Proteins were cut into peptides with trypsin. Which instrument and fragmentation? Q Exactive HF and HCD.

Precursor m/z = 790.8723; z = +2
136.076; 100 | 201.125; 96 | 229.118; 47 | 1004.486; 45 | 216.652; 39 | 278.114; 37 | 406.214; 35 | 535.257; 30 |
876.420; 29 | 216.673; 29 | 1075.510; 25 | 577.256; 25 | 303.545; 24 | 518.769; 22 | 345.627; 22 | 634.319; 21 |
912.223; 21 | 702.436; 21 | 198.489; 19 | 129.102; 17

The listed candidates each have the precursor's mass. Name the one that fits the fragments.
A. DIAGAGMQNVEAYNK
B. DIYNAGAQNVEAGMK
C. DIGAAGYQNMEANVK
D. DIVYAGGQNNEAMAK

The answer is DIYNAGAQNVEAGMK, option B. In terms of matched b and y ions, the counts are 1 for A, 8 for B, 1 for C and 1 for D.

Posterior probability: 99%
Assignments: y4 = 406.214 | y5 = 535.257 | y6 = 634.319 | y8 = 876.420 | y10 = 1004.486 | y11 = 1075.510 | b2 = 229.118 | b5 = 577.256 | y1-H2O = 129.102 | a2 = 201.125 | int(YN) = 278.114 | Imm-Y = 136.076